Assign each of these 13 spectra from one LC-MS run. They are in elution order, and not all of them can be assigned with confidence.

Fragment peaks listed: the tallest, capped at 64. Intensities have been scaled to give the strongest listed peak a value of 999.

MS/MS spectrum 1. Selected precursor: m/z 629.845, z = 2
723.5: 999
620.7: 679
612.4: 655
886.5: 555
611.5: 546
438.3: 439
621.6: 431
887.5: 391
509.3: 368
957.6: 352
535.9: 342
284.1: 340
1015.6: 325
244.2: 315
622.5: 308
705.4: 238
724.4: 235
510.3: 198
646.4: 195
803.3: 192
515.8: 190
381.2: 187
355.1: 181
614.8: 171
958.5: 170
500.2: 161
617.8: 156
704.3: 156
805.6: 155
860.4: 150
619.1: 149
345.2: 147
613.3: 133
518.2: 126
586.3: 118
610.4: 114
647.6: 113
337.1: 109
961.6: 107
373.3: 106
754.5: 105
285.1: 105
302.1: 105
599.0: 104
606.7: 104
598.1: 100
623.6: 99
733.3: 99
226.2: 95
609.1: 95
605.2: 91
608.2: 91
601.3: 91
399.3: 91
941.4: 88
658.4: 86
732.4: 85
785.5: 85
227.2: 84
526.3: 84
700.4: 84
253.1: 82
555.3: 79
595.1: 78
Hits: {"STLAYTLAGHPK": "99%"}
Protein's organism: Cutibacterium granulosum | Order taken from the database: S1-T2, T6-L7, P11-K12
Fragment annotation: 226.2: y2-H2O, 244.2: y2, 284.1: b3-H2O, 302.1: b3, 345.2: a4, 355.1: b4-H2O, 373.3: b4, 381.2: y3, 438.3: y4, 509.3: y5, 535.9: y10²⁺, 620.7: p-H2O²⁺, 723.5: y7, 724.4: y7 13C, 732.4: b7-H2O, 860.4: b9-H2O, 886.5: y8, 887.5: y8 13C, 957.6: y9, 958.5: y9 13C, 1015.6: b10

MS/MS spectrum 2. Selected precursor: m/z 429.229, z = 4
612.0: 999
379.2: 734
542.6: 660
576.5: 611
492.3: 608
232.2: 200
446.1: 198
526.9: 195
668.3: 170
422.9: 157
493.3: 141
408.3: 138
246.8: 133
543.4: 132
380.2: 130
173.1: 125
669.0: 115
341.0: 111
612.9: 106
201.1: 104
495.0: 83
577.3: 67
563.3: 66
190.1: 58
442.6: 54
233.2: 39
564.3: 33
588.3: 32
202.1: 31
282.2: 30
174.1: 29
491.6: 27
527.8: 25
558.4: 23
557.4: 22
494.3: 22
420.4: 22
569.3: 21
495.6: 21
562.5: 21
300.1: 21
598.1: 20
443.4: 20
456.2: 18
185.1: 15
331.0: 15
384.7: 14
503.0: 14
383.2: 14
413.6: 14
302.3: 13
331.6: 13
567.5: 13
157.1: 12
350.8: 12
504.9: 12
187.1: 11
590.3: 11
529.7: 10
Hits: {"KVADSDHGIEVALFGR": "90%"}
Protein's organism: Cutibacterium granulosum | Order taken from the database: K1-E10, G15-R16
Fragment annotation: 190.1: y3²⁺, 232.2: y2, 246.8: y4²⁺, 379.2: y3, 380.2: y3 13C, 408.3: b12³⁺, 446.1: b13³⁺, 492.3: y4, 493.3: y4 13C, 526.9: b10²⁺, 563.3: y5, 576.5: b11²⁺, 612.0: b12²⁺, 668.3: b13²⁺

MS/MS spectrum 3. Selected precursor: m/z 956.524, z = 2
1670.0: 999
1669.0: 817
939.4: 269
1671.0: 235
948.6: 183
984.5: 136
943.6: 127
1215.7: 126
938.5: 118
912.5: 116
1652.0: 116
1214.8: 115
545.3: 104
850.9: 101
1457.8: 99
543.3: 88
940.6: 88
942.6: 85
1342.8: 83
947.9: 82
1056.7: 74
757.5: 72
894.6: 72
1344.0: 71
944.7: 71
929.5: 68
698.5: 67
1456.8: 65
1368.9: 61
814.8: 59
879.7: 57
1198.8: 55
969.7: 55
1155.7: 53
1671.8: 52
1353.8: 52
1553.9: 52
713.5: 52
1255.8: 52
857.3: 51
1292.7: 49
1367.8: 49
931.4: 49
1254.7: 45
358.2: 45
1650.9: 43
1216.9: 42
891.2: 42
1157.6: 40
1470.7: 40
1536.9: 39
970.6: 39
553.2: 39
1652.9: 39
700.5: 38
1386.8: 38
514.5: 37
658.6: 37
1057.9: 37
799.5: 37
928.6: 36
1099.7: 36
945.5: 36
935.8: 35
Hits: {"VIAGNDKGTIGEVLSVDPK": "99%"}
Protein's organism: Cutibacterium granulosum | Order taken from the database: V1-I2, A3-N5, G8-T9, G11-E12, S15-D17, P18-K19
Fragment annotation: 545.3: y5, 553.2: b6-NH3, 658.6: y6, 698.5: b7, 757.5: y7, 850.9: y17²⁺, 943.6: y9, 944.7: y9 13C, 947.9: p-H2O²⁺, 969.7: b10, 970.6: b10 13C, 1056.7: y10, 1057.9: y10 13C, 1155.7: b12, 1214.8: y12, 1254.7: b13, 1342.8: y13, 1344.0: y13 13C, 1367.8: b14, 1457.8: y14, 1536.9: b16-NH3, 1650.9: b17-H2O, 1652.0: b17-NH3, 1652.9: b17-NH3 13C, 1669.0: b17, 1670.0: b17 13C

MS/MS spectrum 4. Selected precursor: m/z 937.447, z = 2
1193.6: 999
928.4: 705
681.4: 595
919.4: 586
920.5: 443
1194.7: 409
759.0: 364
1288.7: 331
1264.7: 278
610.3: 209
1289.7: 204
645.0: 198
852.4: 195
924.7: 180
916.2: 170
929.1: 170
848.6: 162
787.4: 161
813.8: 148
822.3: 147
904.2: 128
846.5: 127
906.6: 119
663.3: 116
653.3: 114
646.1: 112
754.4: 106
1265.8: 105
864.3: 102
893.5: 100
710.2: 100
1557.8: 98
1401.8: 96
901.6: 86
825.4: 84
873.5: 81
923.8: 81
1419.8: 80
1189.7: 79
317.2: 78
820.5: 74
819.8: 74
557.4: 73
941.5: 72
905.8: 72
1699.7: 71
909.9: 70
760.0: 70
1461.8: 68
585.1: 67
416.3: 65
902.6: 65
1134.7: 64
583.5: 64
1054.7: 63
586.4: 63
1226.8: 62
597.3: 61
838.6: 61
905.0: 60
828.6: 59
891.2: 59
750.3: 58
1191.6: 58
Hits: {"GTAQDHAPTFAMLTDAAR": "90%"}
Order taken from the database: G1-Q4, P8-F10, A11-D15
Fragment annotation: 317.2: y3, 597.3: y11²⁺, 610.3: b6, 653.3: a7, 663.3: b7-H2O, 681.4: b7, 759.0: y14²⁺, 848.6: y8, 928.4: p-H2O²⁺, 1193.6: y11, 1194.7: y11 13C, 1264.7: y12, 1265.8: y12 13C, 1401.8: y13, 1557.8: b15, 1699.7: b17

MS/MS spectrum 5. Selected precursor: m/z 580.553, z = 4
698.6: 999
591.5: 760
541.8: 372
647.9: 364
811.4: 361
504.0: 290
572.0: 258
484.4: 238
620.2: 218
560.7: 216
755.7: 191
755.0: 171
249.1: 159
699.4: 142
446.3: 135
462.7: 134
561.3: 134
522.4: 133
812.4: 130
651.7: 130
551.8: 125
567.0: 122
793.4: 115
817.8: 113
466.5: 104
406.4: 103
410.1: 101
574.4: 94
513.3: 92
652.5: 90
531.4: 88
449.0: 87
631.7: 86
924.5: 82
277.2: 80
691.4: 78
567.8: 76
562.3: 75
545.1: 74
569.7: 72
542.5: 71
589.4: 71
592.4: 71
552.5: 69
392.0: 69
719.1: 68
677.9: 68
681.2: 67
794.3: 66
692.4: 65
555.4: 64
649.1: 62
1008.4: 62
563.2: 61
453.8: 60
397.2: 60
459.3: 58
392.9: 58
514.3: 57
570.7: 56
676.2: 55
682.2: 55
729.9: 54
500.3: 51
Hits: {"EVHGDC[Carbamidomethyl]ILTLVDGAVVHSNRK": "90%"}
Protein's organism: Cutibacterium granulosum | Order taken from the database: E1-I7, G13-K21
Fragment annotation: 406.4: b7²⁺, 462.7: b8²⁺, 484.4: y9²⁺, 513.3: b9²⁺, 541.8: y10²⁺, 591.5: y11²⁺, 647.9: y12²⁺, 698.6: y13²⁺, 755.0: y14²⁺, 793.4: b7-H2O, 794.3: b7-H2O 13C, 811.4: b7, 812.4: b7 13C, 924.5: b8

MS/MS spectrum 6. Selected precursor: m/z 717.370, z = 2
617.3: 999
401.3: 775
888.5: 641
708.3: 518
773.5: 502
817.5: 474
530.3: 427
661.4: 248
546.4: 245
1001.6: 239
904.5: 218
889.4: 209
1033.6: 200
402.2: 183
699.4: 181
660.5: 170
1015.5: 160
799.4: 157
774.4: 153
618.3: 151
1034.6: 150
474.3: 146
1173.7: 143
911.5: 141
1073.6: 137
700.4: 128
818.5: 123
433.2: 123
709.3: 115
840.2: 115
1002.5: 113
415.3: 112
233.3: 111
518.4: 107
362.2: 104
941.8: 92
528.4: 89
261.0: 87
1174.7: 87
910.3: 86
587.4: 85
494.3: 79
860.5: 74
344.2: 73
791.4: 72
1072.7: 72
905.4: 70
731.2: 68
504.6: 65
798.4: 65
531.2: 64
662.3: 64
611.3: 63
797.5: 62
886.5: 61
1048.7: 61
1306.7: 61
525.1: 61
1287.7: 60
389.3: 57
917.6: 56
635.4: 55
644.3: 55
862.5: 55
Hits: {"FLTALDGVSEPER": "99%"}
Protein's organism: Cutibacterium granulosum | Order taken from the database: F1-L2, G7-V8, P11-R13
Fragment annotation: 233.3: a2, 344.2: b3-H2O, 362.2: b3, 401.3: y3, 402.2: y3 13C, 415.3: b4-H2O, 433.2: b4, 518.4: a5, 528.4: b5-H2O, 530.3: y4, 531.2: y4 13C, 546.4: b5, 587.4: y11²⁺, 617.3: y5, 618.3: y5 13C, 661.4: b6, 662.3: b6 13C, 699.4: y6-NH3, 708.3: p-H2O²⁺, 773.5: y7, 774.4: y7 13C, 799.4: b8-H2O, 817.5: b8, 818.5: b8 13C, 886.5: b9-H2O, 888.5: y8, 889.4: y8 13C, 904.5: b9, 905.4: b9 13C, 1001.6: y9, 1002.5: y9 13C, 1015.5: b10-H2O, 1033.6: b10, 1034.6: b10 13C, 1072.7: y10, 1173.7: y11, 1174.7: y11 13C

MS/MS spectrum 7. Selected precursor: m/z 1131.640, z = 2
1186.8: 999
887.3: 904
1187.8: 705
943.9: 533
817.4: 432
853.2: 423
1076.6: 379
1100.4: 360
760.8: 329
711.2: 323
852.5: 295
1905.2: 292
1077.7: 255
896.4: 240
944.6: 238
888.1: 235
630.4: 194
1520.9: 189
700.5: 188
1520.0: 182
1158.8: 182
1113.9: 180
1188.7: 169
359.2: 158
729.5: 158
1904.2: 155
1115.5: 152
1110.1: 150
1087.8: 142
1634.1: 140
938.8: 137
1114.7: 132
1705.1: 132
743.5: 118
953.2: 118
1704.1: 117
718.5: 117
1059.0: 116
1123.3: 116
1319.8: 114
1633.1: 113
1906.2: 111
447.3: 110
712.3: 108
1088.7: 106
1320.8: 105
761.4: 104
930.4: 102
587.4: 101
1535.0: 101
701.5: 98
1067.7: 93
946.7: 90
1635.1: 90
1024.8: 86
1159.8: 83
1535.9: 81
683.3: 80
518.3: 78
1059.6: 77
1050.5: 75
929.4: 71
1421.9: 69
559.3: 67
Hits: {"RLGASVVATTMVPHVIASIPDK": "90%"}
Protein's organism: Cutibacterium granulosum | Order taken from the database: R1-V7, A8-M11, P13-H14, S18-I19, P20-K22
Fragment annotation: 359.2: y3, 559.3: y5, 630.4: y6, 683.3: b7, 711.2: b14²⁺, 743.5: y7, 760.8: b15²⁺, 817.4: b16²⁺, 1076.6: y10, 1077.7: y10 13C, 1087.8: b11, 1088.7: b11 13C, 1186.8: b12, 1187.8: b12 13C, 1520.0: b15, 1520.9: b15 13C, 1633.1: b16, 1634.1: b16 13C, 1704.1: b17, 1705.1: b17 13C, 1904.2: b19

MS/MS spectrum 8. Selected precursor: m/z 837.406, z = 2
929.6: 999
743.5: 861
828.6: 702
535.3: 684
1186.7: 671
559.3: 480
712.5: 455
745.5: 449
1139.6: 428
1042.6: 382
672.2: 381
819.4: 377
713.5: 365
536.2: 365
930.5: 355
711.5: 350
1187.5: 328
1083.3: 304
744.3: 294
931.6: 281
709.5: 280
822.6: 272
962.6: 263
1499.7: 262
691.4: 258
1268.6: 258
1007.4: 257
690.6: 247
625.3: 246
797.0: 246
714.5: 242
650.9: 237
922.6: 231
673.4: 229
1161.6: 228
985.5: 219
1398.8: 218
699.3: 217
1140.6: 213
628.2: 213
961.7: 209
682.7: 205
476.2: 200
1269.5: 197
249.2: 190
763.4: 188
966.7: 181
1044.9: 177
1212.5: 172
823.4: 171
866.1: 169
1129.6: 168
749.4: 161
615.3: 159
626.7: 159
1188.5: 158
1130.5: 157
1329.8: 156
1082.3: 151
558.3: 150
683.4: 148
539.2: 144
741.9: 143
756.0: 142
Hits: {"STADLGSLWAHMSAAR": "99%"}
Order taken from the database: S1-L5, M12-A15
Fragment annotation: 535.3: y5, 672.2: y6, 743.5: y7, 744.3: y7 13C, 745.5: b8, 828.6: p-H2O²⁺, 929.6: y8, 930.5: y8 13C, 1042.6: y9, 1129.6: y10, 1139.6: b11, 1140.6: b11 13C, 1186.7: y11, 1187.5: y11 13C, 1499.7: b15

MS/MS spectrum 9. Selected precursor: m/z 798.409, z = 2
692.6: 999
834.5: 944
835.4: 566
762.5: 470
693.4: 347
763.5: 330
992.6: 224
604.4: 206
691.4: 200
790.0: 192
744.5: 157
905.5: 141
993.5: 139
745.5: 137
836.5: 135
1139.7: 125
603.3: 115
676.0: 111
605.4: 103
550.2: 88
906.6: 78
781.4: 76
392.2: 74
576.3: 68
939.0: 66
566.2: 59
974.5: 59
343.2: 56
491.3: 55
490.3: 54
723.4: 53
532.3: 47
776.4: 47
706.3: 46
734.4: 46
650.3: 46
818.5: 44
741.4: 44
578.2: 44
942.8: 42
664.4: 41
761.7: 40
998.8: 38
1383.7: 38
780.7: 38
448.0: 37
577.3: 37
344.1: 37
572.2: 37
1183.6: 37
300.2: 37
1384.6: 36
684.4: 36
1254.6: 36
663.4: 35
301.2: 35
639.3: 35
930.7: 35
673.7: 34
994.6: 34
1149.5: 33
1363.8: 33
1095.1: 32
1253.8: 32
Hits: {"VLPFFSAPGNMM[Oxidation]LR": "45%", "VLPFFSAPGNM[Oxidation]MLR": "45%"}
Same sequence; the site is what is uncertain.
Protein's organism: Cutibacterium granulosum
Fragment annotation, taking the likeliest candidate: 566.2: y4, 604.4: b5, 605.4: b5 13C, 691.4: b6, 692.6: y12²⁺, 744.5: b7-H2O, 762.5: b7, 834.5: y7, 835.4: y7 13C, 905.5: y8, 906.6: y8 13C, 974.5: y9-H2O, 992.6: y9, 993.5: y9 13C, 1139.7: y10, 1383.7: y12, 1384.6: y12 13C

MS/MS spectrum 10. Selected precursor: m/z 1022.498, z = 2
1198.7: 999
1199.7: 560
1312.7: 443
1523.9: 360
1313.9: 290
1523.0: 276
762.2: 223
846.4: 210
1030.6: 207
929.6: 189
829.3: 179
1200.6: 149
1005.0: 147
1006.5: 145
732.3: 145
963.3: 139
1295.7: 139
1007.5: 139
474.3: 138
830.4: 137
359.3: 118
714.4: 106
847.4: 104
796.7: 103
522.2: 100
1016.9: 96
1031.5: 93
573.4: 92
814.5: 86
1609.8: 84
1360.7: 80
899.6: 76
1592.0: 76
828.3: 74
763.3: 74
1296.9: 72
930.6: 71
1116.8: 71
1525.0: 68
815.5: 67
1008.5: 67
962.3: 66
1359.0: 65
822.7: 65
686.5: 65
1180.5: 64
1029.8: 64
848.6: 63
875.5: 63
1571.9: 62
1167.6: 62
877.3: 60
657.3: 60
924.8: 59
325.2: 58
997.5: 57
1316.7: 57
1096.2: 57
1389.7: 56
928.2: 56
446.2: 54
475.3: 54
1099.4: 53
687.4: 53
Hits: {"MDGMSPINPATDQLVDALR": "99%"}
Order taken from the database: M1-D2, G3-M4, P6-I7, P9-A10, A17-R19
Fragment annotation: 359.3: y3, 474.3: y4, 475.3: y4 13C, 522.2: b5, 573.4: y5, 686.5: y6, 714.4: b7-H2O, 732.3: b7, 762.2: y14²⁺, 796.7: y15-H2O²⁺, 814.5: y7, 828.3: b8-H2O, 829.3: b8-NH3, 846.4: b8, 847.4: b8 13C, 899.6: y17²⁺, 929.6: y8, 930.6: y8 13C, 997.5: b10-NH3, 1030.6: y9, 1031.5: y9 13C, 1198.7: y11, 1199.7: y11 13C, 1295.7: y12-NH3, 1312.7: y12, 1313.9: y12 13C, 1523.0: y14, 1592.0: y15-H2O, 1609.8: y15

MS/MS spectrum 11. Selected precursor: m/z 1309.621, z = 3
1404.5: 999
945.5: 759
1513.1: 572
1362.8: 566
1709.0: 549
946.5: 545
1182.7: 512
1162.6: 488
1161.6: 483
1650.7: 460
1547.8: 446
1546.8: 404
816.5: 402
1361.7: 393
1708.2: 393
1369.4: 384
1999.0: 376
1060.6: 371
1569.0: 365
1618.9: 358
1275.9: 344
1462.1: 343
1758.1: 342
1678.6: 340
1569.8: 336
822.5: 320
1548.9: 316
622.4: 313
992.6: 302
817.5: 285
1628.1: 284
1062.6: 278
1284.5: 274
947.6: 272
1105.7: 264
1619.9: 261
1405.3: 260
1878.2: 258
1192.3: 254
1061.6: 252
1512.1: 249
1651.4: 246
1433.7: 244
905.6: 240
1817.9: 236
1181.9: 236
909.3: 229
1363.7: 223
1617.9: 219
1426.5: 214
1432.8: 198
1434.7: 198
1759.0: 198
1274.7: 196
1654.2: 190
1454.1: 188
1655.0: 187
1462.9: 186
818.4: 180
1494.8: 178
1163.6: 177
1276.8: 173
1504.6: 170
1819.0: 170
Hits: {"VTDVVDYLTADEEDRYIIAQANASLTDEGHFANDR": "90%"}
Protein's organism: Cutibacterium granulosum | Order taken from the database: V1-L8, T9-D14, R15-I18, A19-Q20, G29-H30, F31-R35
Fragment annotation: 622.4: y5, 816.5: y7, 905.6: b8, 909.3: y17²⁺, 945.5: y8, 946.5: y8 13C, 1060.6: y9, 1061.6: y9 13C, 1161.6: y10, 1181.9: y21²⁺, 1274.7: y11, 1361.7: y12, 1432.8: y13, 1512.1: y27²⁺, 1546.8: y14, 1617.9: y15

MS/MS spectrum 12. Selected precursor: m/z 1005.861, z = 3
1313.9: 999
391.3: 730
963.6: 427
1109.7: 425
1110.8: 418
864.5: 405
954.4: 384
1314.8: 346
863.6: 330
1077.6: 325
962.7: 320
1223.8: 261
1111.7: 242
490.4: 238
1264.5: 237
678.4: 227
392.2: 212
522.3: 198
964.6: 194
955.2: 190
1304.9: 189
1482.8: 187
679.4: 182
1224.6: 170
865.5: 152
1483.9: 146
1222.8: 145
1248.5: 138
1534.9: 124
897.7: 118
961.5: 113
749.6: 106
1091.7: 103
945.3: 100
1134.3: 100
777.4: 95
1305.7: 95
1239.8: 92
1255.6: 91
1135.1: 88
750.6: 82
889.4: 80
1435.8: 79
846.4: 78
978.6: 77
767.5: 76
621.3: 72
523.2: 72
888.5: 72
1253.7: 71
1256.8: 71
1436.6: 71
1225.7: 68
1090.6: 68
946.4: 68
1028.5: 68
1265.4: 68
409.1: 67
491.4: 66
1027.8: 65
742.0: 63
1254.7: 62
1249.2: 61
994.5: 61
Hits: {"GHDVIPSASLLYNDPTLLFVNAGMVPFK": "99%"}
Protein's organism: Cutibacterium granulosum | Order taken from the database: G1-V4, P6-A8, N13-D14, P15-L17, P26-K28
Fragment annotation: 391.3: y3, 392.2: y3 13C, 409.1: b4, 490.4: y4, 491.4: y4 13C, 522.3: b5, 523.2: b5 13C, 621.3: y5, 678.4: y6, 742.0: b14²⁺, 749.6: y7, 767.5: y14²⁺, 777.4: b8, 863.6: y8, 864.5: b9, 865.5: b9 13C, 888.5: b17-H2O²⁺, 897.7: b17²⁺, 945.3: b18-H2O²⁺, 954.4: b18²⁺, 962.7: y9, 963.6: y17²⁺, 1027.8: b19²⁺, 1090.6: b11, 1091.7: y10-H2O, 1109.7: y10, 1134.3: b21²⁺, 1222.8: y11, 1253.7: b12, 1254.7: b12 13C, 1482.8: b14, 1483.9: b14 13C

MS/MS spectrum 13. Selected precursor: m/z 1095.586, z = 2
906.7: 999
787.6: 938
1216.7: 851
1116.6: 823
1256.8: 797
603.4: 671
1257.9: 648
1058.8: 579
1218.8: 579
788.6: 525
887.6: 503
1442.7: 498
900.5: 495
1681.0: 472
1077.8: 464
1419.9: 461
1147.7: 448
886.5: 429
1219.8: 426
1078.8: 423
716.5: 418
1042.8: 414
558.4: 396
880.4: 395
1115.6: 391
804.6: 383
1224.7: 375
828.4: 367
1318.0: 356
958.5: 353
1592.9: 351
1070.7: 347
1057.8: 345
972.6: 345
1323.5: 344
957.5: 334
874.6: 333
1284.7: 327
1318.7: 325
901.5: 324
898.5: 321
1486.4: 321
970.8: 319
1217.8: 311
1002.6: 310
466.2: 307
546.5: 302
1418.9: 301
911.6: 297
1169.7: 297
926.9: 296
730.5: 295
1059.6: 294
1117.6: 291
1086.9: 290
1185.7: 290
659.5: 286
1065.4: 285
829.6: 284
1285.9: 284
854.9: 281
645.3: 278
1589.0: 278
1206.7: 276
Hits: {"VMIVDDVMATGGTAVATANLLK": "90%"}
Protein's organism: Cutibacterium granulosum | Order taken from the database: V1-V4, D5-V7, M8-A9, G12-T13, A14-V15, T17-K22
Fragment annotation: 558.4: y5 or b5, 645.3: a6, 659.5: y6, 730.5: y7, 874.6: y18²⁺, 900.5: y9, 901.5: y9 13C, 1058.8: y11, 1059.6: y11 13C, 1086.9: p-H2O²⁺, 1115.6: y12, 1216.7: y13, 1217.8: y13 13C, 1418.9: y15, 1442.7: b15-H2O

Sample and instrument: The biological source of the sample is Cutibacterium granulosum DSM 20700. The sample was digested using trypsin. Measured on Orbitrap Fusion Lumos (CID). Fragments were measured at unit resolution, so match them within 0.5 m/z.